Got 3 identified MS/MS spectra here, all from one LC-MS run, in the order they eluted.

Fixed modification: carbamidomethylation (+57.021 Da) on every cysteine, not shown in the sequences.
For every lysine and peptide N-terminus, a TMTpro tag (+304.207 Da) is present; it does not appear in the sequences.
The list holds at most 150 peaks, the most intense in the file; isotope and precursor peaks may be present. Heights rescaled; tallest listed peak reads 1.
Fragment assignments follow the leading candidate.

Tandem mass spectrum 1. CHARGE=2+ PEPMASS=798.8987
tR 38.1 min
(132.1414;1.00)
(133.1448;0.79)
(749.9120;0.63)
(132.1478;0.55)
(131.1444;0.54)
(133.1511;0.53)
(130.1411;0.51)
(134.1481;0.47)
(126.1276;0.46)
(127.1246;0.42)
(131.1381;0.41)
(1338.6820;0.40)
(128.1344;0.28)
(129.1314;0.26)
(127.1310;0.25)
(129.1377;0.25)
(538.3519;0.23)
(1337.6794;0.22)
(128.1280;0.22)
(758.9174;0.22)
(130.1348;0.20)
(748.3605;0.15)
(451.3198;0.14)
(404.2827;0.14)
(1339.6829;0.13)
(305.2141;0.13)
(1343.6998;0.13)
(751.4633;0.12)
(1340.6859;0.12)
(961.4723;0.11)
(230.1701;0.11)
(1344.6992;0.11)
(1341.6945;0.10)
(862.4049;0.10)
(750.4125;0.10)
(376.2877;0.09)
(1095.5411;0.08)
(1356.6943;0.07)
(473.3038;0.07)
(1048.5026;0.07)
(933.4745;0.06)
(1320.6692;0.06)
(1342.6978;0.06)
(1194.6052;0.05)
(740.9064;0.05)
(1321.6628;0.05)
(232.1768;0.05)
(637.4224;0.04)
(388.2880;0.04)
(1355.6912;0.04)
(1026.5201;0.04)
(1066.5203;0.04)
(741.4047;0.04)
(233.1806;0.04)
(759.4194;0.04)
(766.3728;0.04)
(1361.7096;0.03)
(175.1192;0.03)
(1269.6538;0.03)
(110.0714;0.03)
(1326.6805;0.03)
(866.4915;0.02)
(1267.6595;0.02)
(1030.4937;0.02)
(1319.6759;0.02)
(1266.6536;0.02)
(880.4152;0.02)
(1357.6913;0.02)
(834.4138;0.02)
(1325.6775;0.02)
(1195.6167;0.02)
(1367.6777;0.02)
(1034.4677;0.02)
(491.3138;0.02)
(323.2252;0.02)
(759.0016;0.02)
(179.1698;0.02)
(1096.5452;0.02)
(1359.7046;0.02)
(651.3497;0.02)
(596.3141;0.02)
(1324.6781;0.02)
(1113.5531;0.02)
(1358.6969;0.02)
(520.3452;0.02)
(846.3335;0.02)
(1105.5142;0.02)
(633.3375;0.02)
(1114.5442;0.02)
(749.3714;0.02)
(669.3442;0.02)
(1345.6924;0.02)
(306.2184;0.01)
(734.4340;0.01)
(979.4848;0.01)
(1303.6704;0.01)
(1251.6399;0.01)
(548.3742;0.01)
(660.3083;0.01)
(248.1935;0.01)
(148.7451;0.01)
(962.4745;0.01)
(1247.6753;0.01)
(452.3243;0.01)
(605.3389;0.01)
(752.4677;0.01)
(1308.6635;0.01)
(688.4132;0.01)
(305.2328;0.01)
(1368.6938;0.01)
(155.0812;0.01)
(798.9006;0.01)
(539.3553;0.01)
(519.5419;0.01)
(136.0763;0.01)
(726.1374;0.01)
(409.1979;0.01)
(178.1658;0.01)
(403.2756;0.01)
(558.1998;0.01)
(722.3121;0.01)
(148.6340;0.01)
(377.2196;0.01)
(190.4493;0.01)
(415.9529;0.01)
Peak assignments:
* 451.3198 = y1 +K
* 538.3519 = y2 +S
* 637.4224 = y3 +V
* 751.4633 = y4 +N
* 866.4915 = y5 +D
* 1026.5201 = y6 +C
* 404.2827 = b1 +V
* 846.3335 = b4 +S[+79.9663]CD
* 520.3452 = y2-H2O
* 734.4340 = y4-NH3
* 1095.5411 = y7-H3PO4
* 473.3038 = b2-H3PO4
* 633.3375 = b3-H3PO4
* 748.3605 = b4-H3PO4
* 862.4049 = b5-H3PO4
* 961.4723 = b6-H3PO4
* 1048.5026 = b7-H3PO4
* 376.2877 = a1
* 749.9120 = p-H3PO4(2+)
* 798.9006 = p(2+)
* 305.2141 = whole tag
* 126.1276 = tag reporter
* 127.1246 = tag reporter
* 127.1310 = tag reporter
* 128.1280 = tag reporter
* 128.1344 = tag reporter
* 129.1314 = tag reporter
* 129.1377 = tag reporter
* 130.1348 = tag reporter
* 130.1411 = tag reporter
* 131.1381 = tag reporter
* 131.1444 = tag reporter
* 132.1414 = tag reporter
* 132.1478 = tag reporter
* 133.1448 = tag reporter
* 133.1511 = tag reporter
* 134.1481 = tag reporter
* 306.2184 = whole tag M+1
* 452.3243 = y1 M+1
* 539.3553 = y2 M+1
* 750.4125 = p-H3PO4(2+) M+1
* 752.4677 = y4 M+1
* 962.4745 = b6-H3PO4 M+1
* 1096.5452 = y7-H3PO4 M+1
ID: VS[+79.9663]CDNVSK (almost certain)
Formula: C51[13C]14H112N13[15N]4O24PS
Theoretical neutral mass: 1595.7876 Da

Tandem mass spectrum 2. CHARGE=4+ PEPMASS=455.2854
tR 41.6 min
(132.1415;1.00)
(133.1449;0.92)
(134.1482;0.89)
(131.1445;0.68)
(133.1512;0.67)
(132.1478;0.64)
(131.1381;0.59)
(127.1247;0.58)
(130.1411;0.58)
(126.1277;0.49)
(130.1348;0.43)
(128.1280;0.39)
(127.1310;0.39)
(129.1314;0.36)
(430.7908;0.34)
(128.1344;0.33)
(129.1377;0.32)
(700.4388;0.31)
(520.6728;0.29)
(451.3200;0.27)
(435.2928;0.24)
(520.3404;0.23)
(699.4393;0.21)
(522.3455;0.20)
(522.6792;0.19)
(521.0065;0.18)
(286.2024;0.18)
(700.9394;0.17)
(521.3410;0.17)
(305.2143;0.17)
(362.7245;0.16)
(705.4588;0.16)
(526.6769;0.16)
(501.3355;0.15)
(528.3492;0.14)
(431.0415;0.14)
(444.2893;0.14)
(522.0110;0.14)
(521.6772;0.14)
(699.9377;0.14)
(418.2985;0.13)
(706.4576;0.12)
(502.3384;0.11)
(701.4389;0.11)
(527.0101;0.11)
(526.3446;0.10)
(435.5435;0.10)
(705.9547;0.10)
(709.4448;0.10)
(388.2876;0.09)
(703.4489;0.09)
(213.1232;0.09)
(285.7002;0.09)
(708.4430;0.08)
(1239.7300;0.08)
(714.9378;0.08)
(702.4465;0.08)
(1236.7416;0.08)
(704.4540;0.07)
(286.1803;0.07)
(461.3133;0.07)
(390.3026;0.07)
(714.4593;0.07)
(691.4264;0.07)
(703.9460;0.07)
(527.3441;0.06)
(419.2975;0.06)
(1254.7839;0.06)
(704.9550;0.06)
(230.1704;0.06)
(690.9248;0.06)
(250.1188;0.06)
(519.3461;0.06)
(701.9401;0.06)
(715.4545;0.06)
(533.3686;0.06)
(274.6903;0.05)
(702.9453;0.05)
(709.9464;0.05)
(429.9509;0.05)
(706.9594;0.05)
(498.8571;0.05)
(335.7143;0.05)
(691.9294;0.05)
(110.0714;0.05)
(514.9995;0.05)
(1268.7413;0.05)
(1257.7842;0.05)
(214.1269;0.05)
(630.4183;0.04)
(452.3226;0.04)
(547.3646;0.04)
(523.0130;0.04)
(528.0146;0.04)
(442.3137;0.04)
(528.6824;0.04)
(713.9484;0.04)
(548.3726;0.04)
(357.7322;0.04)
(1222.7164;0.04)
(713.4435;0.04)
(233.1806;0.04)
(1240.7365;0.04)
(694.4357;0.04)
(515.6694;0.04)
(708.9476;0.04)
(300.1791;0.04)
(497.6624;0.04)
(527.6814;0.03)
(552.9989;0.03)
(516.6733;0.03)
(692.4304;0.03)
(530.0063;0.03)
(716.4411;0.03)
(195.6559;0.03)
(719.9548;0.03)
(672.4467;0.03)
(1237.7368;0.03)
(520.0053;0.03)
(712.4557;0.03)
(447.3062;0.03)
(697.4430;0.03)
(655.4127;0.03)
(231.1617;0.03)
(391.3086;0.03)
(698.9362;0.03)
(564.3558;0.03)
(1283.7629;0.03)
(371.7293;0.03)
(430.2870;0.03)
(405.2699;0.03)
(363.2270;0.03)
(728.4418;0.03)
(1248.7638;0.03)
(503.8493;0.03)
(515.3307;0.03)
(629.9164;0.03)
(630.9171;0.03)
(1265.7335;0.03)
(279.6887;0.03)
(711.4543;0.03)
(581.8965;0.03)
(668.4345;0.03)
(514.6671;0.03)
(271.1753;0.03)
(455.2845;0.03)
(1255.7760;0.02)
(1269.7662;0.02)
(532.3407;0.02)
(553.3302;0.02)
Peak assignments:
* 451.3200 = y1 +K
* 442.3137 = y2(2+) +K
* 498.8571 = y3(2+) +L
* 461.3133 = b1 +R
* 231.1617 = b1(2+)
* 279.6887 = b2(2+) +P
* 655.4127 = b3 +P
* 533.3686 = y4-H3PO4(2+)
* 581.8965 = y5-H3PO4(2+)
* 630.4183 = y6-H3PO4(2+)
* 271.1753 = b2-NH3(2+)
* 362.7245 = b4-H3PO4(2+)
* 430.7908 = p-H3PO4(4+)
* 455.2845 = p(4+)
* 305.2143 = whole tag
* 126.1277 = tag reporter
* 127.1247 = tag reporter
* 127.1310 = tag reporter
* 128.1280 = tag reporter
* 128.1344 = tag reporter
* 129.1314 = tag reporter
* 129.1377 = tag reporter
* 130.1348 = tag reporter
* 130.1411 = tag reporter
* 131.1381 = tag reporter
* 131.1445 = tag reporter
* 132.1415 = tag reporter
* 132.1478 = tag reporter
* 133.1449 = tag reporter
* 133.1512 = tag reporter
* 134.1482 = tag reporter
* 363.2270 = b4-H3PO4(2+) M+1
* 431.0415 = p-H3PO4(4+) M+1
* 452.3226 = y1 M+1
* 630.9171 = y6-H3PO4(2+) M+1
ID: RPPS[+79.9663]LKK (highly likely)
Formula: C61[13C]21H144N15[15N]6O21P
Theoretical neutral mass: 1817.1110 Da

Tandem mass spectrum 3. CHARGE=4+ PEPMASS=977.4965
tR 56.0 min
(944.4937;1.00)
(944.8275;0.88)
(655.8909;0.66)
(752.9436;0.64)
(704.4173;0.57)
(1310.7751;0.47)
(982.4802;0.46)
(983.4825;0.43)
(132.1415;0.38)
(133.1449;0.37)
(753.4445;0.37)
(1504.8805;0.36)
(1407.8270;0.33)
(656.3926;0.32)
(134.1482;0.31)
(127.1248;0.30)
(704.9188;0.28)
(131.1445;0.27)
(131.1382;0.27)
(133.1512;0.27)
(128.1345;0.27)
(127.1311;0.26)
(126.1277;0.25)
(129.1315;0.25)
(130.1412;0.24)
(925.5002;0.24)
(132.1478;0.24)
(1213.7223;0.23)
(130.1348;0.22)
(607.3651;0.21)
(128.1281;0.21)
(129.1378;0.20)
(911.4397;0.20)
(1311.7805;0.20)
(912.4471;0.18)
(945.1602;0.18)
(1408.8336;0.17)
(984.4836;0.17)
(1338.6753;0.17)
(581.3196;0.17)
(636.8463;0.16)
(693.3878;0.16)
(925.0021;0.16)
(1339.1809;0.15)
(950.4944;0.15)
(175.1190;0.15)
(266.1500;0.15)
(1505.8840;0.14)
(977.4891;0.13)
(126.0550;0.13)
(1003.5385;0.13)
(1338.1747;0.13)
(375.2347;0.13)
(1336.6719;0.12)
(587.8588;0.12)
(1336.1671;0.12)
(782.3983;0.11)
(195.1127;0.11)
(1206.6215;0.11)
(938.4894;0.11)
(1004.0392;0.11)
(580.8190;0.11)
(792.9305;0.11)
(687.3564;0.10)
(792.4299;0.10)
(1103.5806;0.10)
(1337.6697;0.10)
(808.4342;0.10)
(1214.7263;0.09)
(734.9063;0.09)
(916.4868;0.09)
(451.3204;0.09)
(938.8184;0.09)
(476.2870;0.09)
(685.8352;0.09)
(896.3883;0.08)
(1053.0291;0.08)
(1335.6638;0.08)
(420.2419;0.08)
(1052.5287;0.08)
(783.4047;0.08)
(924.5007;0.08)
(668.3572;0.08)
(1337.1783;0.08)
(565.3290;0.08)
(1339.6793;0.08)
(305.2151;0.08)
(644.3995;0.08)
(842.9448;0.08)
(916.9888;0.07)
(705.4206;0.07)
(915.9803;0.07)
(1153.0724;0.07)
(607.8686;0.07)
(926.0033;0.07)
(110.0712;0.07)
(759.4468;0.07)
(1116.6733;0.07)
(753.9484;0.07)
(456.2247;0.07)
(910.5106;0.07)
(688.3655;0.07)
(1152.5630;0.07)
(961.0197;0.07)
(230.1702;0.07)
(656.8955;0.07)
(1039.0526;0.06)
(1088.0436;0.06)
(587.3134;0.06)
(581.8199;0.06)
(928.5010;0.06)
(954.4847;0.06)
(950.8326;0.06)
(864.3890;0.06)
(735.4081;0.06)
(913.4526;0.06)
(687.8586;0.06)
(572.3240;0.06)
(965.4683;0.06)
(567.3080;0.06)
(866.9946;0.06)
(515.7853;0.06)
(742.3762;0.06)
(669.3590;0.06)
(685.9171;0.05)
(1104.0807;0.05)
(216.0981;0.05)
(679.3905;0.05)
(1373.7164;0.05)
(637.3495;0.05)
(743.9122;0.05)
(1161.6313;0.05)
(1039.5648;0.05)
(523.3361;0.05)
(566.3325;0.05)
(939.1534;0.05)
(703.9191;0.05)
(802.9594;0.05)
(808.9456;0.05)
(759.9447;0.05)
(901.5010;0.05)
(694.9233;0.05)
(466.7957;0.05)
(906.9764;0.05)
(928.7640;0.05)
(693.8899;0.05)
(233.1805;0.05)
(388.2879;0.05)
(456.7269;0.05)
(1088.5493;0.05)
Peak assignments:
* 175.1190 = y1 +R
* 375.2347 = y3 +LS
* 587.3134 = y5 +PD
* 1116.6733 = y7 +PK
* 1213.7223 = y8 +P
* 607.3651 = y8(2+)
* 1310.7751 = y9 +P
* 655.8909 = y9(2+)
* 1407.8270 = y10 +P
* 704.4173 = y10(2+)
* 1504.8805 = y11 +P
* 752.9436 = y11(2+)
* 982.4802 = y24(3+)
* 685.8352 = b6(2+)
* 742.3762 = b7(2+) +I
* 808.9456 = y12-NH3(2+)
* 515.7853 = b4-H3PO4(2+)
* 572.3240 = b5-H3PO4(2+)
* 636.8463 = b6-H3PO4(2+)
* 693.3878 = b7-H3PO4(2+)
* 743.9122 = b8-H3PO4(2+)
* 808.4342 = b9-H3PO4(2+)
* 915.9803 = b11-H3PO4(2+)
* 1052.5287 = b14-H3PO4(2+)
* 1088.0436 = b15-H3PO4(2+)
* 1152.5630 = b16-H3PO4(2+)
* 195.1127 = PP internal
* 216.0981 = SQ internal
* 305.2151 = whole tag
* 126.1277 = tag reporter
* 127.1248 = tag reporter
* 127.1311 = tag reporter
* 128.1281 = tag reporter
* 128.1345 = tag reporter
* 129.1315 = tag reporter
* 129.1378 = tag reporter
* 130.1348 = tag reporter
* 130.1412 = tag reporter
* 131.1382 = tag reporter
* 131.1445 = tag reporter
* 132.1415 = tag reporter
* 132.1478 = tag reporter
* 133.1449 = tag reporter
* 133.1512 = tag reporter
* 134.1482 = tag reporter
* 607.8686 = y8(2+) M+1
* 637.3495 = b6-H3PO4(2+) M+1
* 656.3926 = y9(2+) M+1
* 656.8955 = y9(2+) M+2
* 693.8899 = b7-H3PO4(2+) M+1
* 704.9188 = y10(2+) M+1
* 705.4206 = y10(2+) M+2
* 753.4445 = y11(2+) M+1
* 753.9484 = y11(2+) M+2
* 916.4868 = b11-H3PO4(2+) M+1
* 916.9888 = b11-H3PO4(2+) M+2
* 1053.0291 = b14-H3PO4(2+) M+1
* 1088.5493 = b15-H3PO4(2+) M+1
* 1153.0724 = b16-H3PO4(2+) M+1
* 1214.7263 = y8 M+1
* 1311.7805 = y9 M+1
* 1408.8336 = y10 M+1
* 1505.8840 = y11 M+1
ID: S[+79.9663]KGS[+79.9663]LEITESQSADAEPPPPPKPDLSR isolated at M+1 (almost certain)
Formula: C145[13C]21H274N36[15N]6O60P2
Theoretical neutral mass: 3904.9682 Da

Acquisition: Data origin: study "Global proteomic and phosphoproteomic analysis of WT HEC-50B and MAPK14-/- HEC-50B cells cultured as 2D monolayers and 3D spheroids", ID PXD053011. The sample was obtained from Homo sapiens. The study asks how 3D spheroid culture, which mimics malignant peritoneal effusion, changes the proteome and phosphoproteome of high grade endometrial carcinoma cells, and whether the kinase MAPK14 (p38a) is needed for these changes. Wild type and MAPK14 knockout HEC-50B cells were grown as 2D monolayers or 3D spheroids for 12 days in biological triplicate, then TMTpro 16plex labelled and pooled. These runs are the phosphopeptide-enriched fractions of the pooled plex. Sample conditions: strain: HEC-50B; material: cells; time: 12 days culture; extract: phosphopeptides (Fe-NTA enrichment); mixed conditions: wild type and MAPK14 knockout, 2D monolayer and 3D spheroid; fraction: 1. Digest: trypsin. Spectra were recorded on Orbitrap Exploris 480 using HCD fragmentation.